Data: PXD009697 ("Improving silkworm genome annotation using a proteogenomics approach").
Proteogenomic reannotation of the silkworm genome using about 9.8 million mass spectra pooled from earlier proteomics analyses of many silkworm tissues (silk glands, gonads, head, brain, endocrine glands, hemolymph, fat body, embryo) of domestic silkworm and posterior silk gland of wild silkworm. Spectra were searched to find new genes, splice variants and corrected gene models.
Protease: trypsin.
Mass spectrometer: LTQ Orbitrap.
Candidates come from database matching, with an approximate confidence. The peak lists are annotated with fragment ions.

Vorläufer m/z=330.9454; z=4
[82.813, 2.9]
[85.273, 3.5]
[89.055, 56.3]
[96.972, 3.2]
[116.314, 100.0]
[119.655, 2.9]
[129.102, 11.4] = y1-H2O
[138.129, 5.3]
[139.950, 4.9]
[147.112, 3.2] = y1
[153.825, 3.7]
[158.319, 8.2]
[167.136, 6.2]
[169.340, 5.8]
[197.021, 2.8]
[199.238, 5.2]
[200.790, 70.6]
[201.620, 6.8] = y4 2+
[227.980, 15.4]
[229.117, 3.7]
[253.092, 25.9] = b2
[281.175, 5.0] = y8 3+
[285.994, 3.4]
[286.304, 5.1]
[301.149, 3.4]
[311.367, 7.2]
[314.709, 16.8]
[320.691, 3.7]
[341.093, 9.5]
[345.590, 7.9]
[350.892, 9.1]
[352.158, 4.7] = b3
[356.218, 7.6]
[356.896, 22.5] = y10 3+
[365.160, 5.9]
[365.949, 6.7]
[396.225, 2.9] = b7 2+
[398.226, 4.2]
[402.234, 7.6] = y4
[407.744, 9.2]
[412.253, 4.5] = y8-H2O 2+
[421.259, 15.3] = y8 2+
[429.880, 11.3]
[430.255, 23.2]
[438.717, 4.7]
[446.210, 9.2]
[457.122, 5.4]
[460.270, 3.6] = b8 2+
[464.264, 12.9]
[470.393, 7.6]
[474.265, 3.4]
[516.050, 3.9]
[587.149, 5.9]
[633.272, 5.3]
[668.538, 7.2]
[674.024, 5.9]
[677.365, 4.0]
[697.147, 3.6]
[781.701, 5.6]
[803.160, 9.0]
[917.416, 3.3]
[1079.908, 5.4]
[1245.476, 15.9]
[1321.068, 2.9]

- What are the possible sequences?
  HDVKPTLKPASK
Posterior probability: 0.95
Alternative assignments: n/a

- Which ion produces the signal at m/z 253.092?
  The peak at m/z 253.092 is b2: the first 2 residues (HD), charge 1+.

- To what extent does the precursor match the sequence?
  We calculate m/z 330.9463, so the error is -2.8 ppm.

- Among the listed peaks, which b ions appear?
  b2, b3, b7 and b8.

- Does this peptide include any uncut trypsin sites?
  There are none.